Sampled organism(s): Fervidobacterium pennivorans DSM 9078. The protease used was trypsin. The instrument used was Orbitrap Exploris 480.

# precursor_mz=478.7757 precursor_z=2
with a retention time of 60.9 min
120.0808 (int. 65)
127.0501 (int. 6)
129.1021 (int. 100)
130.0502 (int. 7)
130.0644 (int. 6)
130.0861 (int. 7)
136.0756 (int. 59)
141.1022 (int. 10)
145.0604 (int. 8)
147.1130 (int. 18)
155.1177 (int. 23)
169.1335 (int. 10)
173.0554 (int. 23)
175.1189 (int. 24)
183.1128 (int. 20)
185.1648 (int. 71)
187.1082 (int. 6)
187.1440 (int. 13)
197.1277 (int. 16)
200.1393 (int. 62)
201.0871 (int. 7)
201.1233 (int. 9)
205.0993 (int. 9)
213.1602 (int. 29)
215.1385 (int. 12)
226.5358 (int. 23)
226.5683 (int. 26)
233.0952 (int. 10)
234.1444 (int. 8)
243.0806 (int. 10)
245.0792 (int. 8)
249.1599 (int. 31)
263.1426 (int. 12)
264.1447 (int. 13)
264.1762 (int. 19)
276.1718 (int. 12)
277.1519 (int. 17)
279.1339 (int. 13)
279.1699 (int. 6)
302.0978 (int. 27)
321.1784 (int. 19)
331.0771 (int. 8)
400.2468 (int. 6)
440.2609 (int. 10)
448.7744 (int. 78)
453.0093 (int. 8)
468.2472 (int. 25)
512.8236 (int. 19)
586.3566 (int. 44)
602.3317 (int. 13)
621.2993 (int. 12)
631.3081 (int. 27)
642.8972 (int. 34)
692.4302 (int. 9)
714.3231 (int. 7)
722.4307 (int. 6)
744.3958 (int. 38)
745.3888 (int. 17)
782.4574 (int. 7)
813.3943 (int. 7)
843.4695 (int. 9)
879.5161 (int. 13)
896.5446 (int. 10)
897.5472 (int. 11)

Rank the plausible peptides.
LVIYFSSK (0.99)

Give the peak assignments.
147.1130 is y1 | 234.1444 is y2 | 321.1784 is y3 | 468.2472 is y4 | 631.3081 is y5 | 744.3958 is y6 | 843.4695 is y7 | 213.1602 is b2 | 129.1021 is y1-H2O | 130.0861 is y1-NH3 | 185.1648 is a2 | 120.0808 is Imm-F | 136.0756 is Imm-Y